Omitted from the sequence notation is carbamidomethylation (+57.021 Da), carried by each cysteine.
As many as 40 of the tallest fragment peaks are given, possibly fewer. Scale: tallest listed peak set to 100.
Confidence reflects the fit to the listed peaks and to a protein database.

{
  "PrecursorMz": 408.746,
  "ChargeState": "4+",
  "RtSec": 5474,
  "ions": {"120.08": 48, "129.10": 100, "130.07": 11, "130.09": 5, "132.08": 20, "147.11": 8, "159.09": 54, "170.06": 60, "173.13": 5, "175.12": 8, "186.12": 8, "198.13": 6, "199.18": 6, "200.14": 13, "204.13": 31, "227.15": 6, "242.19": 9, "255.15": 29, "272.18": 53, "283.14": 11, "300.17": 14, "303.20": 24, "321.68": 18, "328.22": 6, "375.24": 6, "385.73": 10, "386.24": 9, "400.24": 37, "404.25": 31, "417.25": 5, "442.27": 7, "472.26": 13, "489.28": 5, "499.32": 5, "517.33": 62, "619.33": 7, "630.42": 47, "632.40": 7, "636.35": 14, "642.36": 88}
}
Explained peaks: 120.08 is F immonium, 175.12 is y1+, 321.68 is y5++, 375.24 is b3+, 385.73 is y6++, 417.25 is y3+, 442.27 is y7++, 472.26 is b4-NH3+, 489.28 is b4+, 619.33 is b5-NH3+, 636.35 is b5+, 642.36 is y5+
Peptide: KFVNFILKPQLER
Probability: 0.99
Molecular formula: C78H126N20O18; Intensity explained: 25%; Cleavages seen: 8 of 12; Protein match: Single Ig IL-1-related receptor (Sigirr, Q9JLZ8); Order not shown by the fragments: K1-V3, P9-Q10, L11-E12
Further peaks fit a co-eluting peptide: WLITVGK (2+, m/z 408.75): 147.11 is y1+, 204.13 is y2+, 300.17 is b2+, 303.20 is y3+, 404.25 is y4+, 517.33 is y5+, 630.42 is y6+

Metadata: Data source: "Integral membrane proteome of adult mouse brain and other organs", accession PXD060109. Origin (species): Mus musculus. Sample details: genotype: wild type; material: kidney; extract: integral membrane fraction (carbonate-extracted); time: adult. The digesting enzyme was trypsin.